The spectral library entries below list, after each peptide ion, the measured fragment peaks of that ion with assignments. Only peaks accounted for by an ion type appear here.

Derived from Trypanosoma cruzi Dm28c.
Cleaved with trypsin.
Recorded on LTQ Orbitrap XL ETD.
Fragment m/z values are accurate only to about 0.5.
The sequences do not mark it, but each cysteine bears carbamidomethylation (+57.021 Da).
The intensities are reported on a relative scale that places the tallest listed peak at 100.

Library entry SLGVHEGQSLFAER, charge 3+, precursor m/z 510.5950
173.0:9 a2
201.2:6 b2
375.2:20 y3
404.7:8 b8^2
448.2:5 b9^2
522.3:62 y4
523.2:13 y4 isotope
578.6:11 b11^2 or y10-H2O^2
635.2:9 y5
656.6:33 y12-H2O^2
665.4:100 y12^2
722.3:8 y6
808.3:5 b8
895.5:6 b9
P(correct): 99%

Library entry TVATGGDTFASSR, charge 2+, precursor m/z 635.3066
272.1:40 b3
403.2:38 y4-NH3
412.2:38 b5-H2O
420.3:28 y4
535.4:100 y11^2
840.4:38 y8
897.4:58 y9
998.4:62 y10
1069.6:53 y11
1070.6:44 y11 isotope
P(correct): 99%

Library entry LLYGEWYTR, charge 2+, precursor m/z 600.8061
199.2:16 a2
227.2:15 b2
276.2:5 y2
390.2:5 b3
439.3:16 y3
440.2:5 y3 isotope
447.4:4 b4
487.9:68 y7^2
544.2:6 y8^2
548.3:4 a5
625.3:31 y4
626.4:10 y4 isotope
754.4:13 y5
755.4:6 y5 isotope
762.5:5 b6
811.4:53 y6
812.4:25 y6 isotope
925.5:5 b7
974.4:100 y7
975.4:51 y7 isotope
1026.5:3 b8
1087.6:3 y8
P(correct): 99%

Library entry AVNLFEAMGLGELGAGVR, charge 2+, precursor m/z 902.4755
402.3:7 y4
459.3:29 y5
545.5:7 b5
572.4:29 y6
573.4:9 y6 isotope
674.4:11 b6
701.4:37 y7
702.6:13 y7 isotope
728.4:9 b7-NH3
745.4:18 b7
758.5:100 y8
759.4:29 y8 isotope
858.5:30 b8-H2O
871.5:38 y9
872.5:9 y9 isotope
876.5:9 b8
910.4:7 y10-H2O
916.5:12 b9-NH3
928.5:85 y10
929.5:36 y10 isotope
933.4:11 b9
1028.5:8 b10-H2O
1029.5:14 b10-NH3
1046.5:31 b10
1047.6:18 b10 isotope
1059.6:48 y11
1060.7:14 y11 isotope
1103.5:13 b11
1130.7:19 y12
1131.7:11 y12 isotope
1232.5:15 b12
1241.7:6 y13-H2O
1259.7:31 y13
1345.6:21 b13
1346.6:8 b13 isotope
1402.7:7 b14
1403.8:7 b14 isotope
1406.8:8 y14
1407.8:8 y14 isotope
1473.6:10 b15
1474.7:9 b15 isotope
1629.7:11 b17
1630.8:11 b17 isotope
P(correct): 99%